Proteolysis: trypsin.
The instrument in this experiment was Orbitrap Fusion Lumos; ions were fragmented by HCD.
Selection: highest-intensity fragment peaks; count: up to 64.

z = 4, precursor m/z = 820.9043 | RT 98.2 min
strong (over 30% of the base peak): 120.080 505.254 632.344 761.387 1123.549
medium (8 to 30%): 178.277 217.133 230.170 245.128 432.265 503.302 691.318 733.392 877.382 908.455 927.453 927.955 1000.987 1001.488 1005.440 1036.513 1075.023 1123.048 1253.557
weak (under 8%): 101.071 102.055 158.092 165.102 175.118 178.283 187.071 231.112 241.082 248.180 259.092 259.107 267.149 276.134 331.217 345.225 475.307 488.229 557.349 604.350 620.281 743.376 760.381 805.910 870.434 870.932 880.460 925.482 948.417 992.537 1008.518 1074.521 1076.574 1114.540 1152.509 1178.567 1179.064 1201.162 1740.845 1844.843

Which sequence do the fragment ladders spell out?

For the precursor at m/z 820.9043 in charge state 4+, the neutral mass is 3279.588 Da.

y series from the C-terminal end, starting value H2O + H+ (19.018):
y1 175.118: +156.100 = R
y3 345.225: +170.107 = maybe A + V, or G + L/I; order not shown
y4 505.254: +160.029 = C(+57.02)
y5 620.281: +115.027 = D
y6 691.318: +71.037 = A
y? 877.382: +186.064 = maybe W, or A + D, or E + G; order not shown
y? 948.417: +71.035 = A
y? 1005.440: +57.023 = G
y? 1152.509: +147.069 = F
y? 1253.557: +101.048 = T
Delta (MH+ - last y): 2027.04 = a gap, left open

b series from the N-terminal end, starting value H+ (1.007):
b1 331.217: +330.210 = T with the terminal +229.16
b2 432.265: +101.048 = T
b3 503.302: +71.037 = A
b4 632.344: +129.042 = E
b5 761.387: +129.043 = E
b6 908.455: +147.068 = F
b7 1036.513: +128.058 = Q

Given the precursor mass, the b ion at 1036.513 and the y ion at 1253.557 break bonds that are 991.53 apart: a gap, left open

Reading, N- to C-terminus: (tmt)-TTAEEFQ<gap 991.53>TFGA<gap 186.064>ADC(cam)<gap 170.107>R (unresolved stretches are given as masses).

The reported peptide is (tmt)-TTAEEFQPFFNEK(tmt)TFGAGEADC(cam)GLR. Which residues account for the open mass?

991.53: PFFNEK(tmt), 991.533 by calculation
186.064: GE, 186.064 by calculation
170.107: GL, 170.106 by calculation
The whole peptide comes to 3279.591 Da, against 3279.588 measured.

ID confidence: firm, 99%
Identified fragments:
- 101.071: immonium Q
- 102.055: immonium E
- 120.080: immonium F
- 158.092: y1-NH3
- 175.118: y1
- 187.071: GE internal
- 217.133: PF-CO internal
- 230.170: intact tag
- 241.082: EE-H2O internal
- 245.128: PF internal
- 259.092: EE internal
- 276.134: FQ internal
- 331.217: b1
- 345.225: y3
- 432.265: b2
- 475.307: a3
- 488.229: y4-NH3
- 503.302: b3
- 505.254: y4
- 604.350: a4
- 620.281: y5
- 632.344: b4
- 691.318: y6
- 733.392: a5
- 743.376: b5-H2O
- 761.387: b5
- 805.910: y13²⁺
- 870.434: y14²⁺
- 870.932: y14²⁺+i
- 877.382: y8
- 880.460: a6
- 908.455: b6
- 927.453: y15²⁺
- 927.955: y15²⁺+i
- 948.417: y9
- 992.537: PFFNEK(tmt) internal
- 1000.987: y16²⁺
- 1001.488: y16²⁺+i
- 1005.440: y10
- 1008.518: a7
- 1036.513: b7
- 1074.521: y17²⁺
- 1114.540: y18-NH3²⁺
- 1123.048: y18²⁺
- 1123.549: y18²⁺+i
- 1152.509: y11
- 1178.567: y19-NH3²⁺
- 1179.064: y19-NH3²⁺+i
- 1253.557: y12